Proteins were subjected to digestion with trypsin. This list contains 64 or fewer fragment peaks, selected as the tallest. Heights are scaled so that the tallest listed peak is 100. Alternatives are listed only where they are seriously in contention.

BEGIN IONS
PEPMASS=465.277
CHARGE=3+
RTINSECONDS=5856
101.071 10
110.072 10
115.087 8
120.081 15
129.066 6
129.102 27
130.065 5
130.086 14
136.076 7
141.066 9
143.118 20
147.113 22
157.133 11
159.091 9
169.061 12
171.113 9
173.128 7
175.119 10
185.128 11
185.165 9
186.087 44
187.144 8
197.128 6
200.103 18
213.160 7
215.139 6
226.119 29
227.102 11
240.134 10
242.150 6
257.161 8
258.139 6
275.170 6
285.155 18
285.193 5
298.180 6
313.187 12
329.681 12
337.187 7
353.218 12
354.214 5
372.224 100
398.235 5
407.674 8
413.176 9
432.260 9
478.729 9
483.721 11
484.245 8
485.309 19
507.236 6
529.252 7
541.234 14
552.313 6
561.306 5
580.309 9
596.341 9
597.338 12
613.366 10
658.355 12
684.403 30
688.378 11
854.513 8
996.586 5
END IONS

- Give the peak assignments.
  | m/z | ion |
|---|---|
| 147.113 | y1 |
| 275.170 | y2 |
| 372.224 | y3 |
| 485.309 | y4 |
| 613.366 | y5 |
| 684.403 | y6 |
| 854.513 | y8 |
| 996.586 | y10 |
| 186.087 | b2 |
| 285.155 | b3 |
| 597.338 | b7 |
| 129.102 | y1-18 |
| 130.086 | y1-17 |
| 354.214 | y3-18 |
| 596.341 | y5-17 |
| 169.061 | b2-17 |
| 580.309 | b7-17 |
| 257.161 | a3 |
| 129.066 | AG internal |
| 143.118 | GL-28 internal |
| 157.133 | IA-28 internal |
| 171.113 | GL internal |
| 185.128 | IA internal |
| 185.165 | VI-28 internal |
| 200.103 | AQ internal |
| 213.160 | VI internal |
| 226.119 | PQ internal |
| 242.150 | QI internal |
| 313.187 | LAQ internal |
| 101.071 | immonium Q |

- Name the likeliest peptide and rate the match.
  ANVIAAGLAQIPQK, very strong, 99%

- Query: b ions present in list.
  b2, b3 and b7.

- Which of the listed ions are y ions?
  y1, y2, y3, y4, y5, y6, y8 and y10.